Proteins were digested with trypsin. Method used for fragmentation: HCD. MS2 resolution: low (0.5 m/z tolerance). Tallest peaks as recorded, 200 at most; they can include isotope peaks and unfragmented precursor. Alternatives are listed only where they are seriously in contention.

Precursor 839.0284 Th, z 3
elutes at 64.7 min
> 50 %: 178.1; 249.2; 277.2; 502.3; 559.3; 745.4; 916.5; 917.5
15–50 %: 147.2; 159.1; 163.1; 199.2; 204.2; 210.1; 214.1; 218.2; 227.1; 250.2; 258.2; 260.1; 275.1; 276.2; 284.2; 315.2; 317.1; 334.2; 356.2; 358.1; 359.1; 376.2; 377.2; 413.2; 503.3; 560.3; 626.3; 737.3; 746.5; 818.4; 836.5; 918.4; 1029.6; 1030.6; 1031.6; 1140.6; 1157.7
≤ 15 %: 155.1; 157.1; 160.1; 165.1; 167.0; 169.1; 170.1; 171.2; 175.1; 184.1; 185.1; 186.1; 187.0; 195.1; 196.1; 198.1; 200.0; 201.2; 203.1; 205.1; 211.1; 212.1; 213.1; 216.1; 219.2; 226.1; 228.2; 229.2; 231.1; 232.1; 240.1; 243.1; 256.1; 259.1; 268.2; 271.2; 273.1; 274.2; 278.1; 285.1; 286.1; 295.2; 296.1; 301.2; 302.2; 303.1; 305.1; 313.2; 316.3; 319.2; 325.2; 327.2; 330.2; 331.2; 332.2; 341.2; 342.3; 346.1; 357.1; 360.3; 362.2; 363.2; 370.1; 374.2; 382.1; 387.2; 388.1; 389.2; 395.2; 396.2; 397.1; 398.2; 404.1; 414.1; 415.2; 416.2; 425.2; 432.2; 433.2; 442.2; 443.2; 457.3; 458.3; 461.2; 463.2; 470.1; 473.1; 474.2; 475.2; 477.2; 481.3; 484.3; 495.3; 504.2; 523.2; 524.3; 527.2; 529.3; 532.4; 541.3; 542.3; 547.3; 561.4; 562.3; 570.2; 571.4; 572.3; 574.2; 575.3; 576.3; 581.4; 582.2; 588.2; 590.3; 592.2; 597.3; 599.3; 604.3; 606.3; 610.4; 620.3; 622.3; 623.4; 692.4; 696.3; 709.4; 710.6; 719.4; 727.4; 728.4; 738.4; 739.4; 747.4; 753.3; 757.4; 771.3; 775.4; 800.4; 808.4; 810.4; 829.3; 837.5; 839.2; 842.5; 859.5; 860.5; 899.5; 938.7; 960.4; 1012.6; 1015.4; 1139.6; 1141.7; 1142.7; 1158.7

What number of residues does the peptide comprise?
The peptide has 22 residues.

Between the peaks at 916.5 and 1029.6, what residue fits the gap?
A gap of 113.1 fits leucine or isoleucine (L/I), residue mass 113.1.

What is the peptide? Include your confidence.
FEGSGC[Carbamidomethyl]VVC[Carbamidomethyl]NTM[Oxidation]QLGNWGPEEK
Conf.: very strong, 99%
Not ruled out: nothing close

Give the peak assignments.
147.2 (y1) | 276.2 (y2) | 502.3 (y4) | 559.3 (y5) | 745.4 (y6) | 859.5 (y7) | 916.5 (y8) | 1029.6 (y9) | 1157.7 (y10) | 277.2 (b2) | 334.2 (b3) | 737.3 (b7) | 836.5 (b8) | 606.3 (b11(2+)) | 800.4 (b14(2+)) | 727.4 (y6-H2O) | 1139.6 (y10-H2O) | 1140.6 (y10-NH3) | 818.4 (b8-H2O) | 597.3 (b11-H2O(2+)) | 249.2 (a2) | 159.1 (immonium W) | 503.3 (y4 M+1) | 560.3 (y5 M+1) | 738.4 (b7 M+1) | 746.5 (y6 M+1) | 837.5 (b8 M+1) | 860.5 (y7 M+1) | 917.5 (y8 M+1) | 1030.6 (y9 M+1) | 1141.7 (y10-NH3 M+1) | 1158.7 (y10 M+1)

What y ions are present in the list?
y1, y2, y4, y5, y6, y7, y8, y9 and y10.

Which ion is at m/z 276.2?
m/z: 276.2 | Ion: y2 | Description: the last 2 residues (EK), charge 1+

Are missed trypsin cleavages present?
Missed cleavages: none.